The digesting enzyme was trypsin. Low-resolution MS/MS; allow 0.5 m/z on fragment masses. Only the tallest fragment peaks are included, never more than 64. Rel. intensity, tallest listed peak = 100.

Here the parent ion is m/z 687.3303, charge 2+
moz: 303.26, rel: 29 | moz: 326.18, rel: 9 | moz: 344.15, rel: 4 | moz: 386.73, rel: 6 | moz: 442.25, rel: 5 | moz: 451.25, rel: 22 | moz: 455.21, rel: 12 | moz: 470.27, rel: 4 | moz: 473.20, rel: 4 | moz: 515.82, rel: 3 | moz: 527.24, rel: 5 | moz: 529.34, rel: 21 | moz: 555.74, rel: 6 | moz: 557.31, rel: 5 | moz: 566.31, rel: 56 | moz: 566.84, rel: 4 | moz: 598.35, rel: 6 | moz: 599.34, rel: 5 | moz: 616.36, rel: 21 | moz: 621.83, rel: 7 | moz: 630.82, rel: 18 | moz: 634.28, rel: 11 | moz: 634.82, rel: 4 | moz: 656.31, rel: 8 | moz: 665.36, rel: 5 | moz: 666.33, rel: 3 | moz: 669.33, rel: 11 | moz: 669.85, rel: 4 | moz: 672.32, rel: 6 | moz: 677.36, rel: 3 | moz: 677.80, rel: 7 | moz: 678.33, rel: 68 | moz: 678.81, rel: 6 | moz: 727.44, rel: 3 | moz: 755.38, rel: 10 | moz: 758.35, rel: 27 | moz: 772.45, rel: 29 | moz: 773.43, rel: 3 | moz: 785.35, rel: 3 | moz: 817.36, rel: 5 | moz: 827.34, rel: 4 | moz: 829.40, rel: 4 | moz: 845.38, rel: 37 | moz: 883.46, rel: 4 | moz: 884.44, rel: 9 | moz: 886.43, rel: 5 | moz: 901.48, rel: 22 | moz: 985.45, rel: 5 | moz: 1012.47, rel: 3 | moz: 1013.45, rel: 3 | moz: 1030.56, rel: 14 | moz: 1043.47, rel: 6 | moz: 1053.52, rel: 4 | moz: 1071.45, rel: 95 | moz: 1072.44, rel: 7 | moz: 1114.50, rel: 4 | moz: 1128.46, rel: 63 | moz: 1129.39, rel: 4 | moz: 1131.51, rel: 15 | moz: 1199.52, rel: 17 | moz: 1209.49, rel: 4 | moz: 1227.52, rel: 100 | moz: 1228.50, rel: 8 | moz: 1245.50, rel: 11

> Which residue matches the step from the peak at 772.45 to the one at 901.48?
A residue mass of 129.04, that of glutamate (E), matches the observed gap of 129.03.

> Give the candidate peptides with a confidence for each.
(+42.01)-AETEERSPEGVK (0.99)

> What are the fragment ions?
303.26 (y3) | 529.34 (y5) | 616.36 (y6) | 772.45 (y7) | 386.73 (y7^2) | 901.48 (y8) | 451.25 (y8^2) | 1030.56 (y9) | 515.82 (y9^2) | 1131.51 (y10) | 566.31 (y10^2) | 630.82 (y11^2) | 344.15 (b3) | 473.20 (b4) | 758.35 (b6) | 845.38 (b7) | 1071.45 (b9) | 1128.46 (b10) | 1227.52 (b11) | 598.35 (y6-H2O) | 755.38 (y7-NH3) | 883.46 (y8-H2O) | 884.44 (y8-NH3) | 1012.47 (y9-H2O) | 1013.45 (y9-NH3) | 1114.50 (y10-NH3) | 326.18 (b3-H2O) | 455.21 (b4-H2O) | 827.34 (b7-H2O) | 1053.52 (b9-H2O) | 1209.49 (b11-H2O) | 817.36 (a7) | 1043.47 (a9) | 678.33 (parent-H2O^2) | 773.43 (y7 isotope) | 1072.44 (b9 isotope) | 1129.39 (b10 isotope) | 1228.50 (b11 isotope)